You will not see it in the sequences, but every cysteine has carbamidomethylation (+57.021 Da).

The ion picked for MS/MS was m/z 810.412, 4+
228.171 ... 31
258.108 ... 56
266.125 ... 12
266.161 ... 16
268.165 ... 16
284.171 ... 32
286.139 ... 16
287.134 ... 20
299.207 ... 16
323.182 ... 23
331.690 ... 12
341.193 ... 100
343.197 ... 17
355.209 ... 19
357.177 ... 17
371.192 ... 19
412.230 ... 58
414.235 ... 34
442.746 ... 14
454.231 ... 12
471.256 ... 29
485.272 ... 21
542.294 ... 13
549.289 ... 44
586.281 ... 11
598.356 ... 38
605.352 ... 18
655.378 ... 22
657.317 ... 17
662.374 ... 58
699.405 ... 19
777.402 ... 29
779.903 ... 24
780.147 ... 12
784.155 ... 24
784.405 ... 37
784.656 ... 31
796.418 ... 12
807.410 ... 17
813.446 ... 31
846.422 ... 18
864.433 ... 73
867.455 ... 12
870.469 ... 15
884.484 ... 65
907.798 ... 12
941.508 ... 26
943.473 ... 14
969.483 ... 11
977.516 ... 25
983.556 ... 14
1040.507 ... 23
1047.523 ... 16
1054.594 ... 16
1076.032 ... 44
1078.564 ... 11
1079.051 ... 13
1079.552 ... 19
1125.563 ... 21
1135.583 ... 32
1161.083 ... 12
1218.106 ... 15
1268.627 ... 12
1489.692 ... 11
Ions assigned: -
Possible sequences: unassigned
Observed mass: 3237.619 Da

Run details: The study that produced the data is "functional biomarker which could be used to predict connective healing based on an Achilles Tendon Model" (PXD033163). Species of origin: Homo sapiens. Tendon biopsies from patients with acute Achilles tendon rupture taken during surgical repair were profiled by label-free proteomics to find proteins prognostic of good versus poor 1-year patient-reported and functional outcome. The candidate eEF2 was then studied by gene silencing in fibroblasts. Sample details: material: Achilles tendon biopsy; clinical group: acute Achilles tendon rupture; method: C18 nanoLC, Q Exactive HF, data-dependent HCD. The digestion used trypsin. Precursor fragmentation: HCD.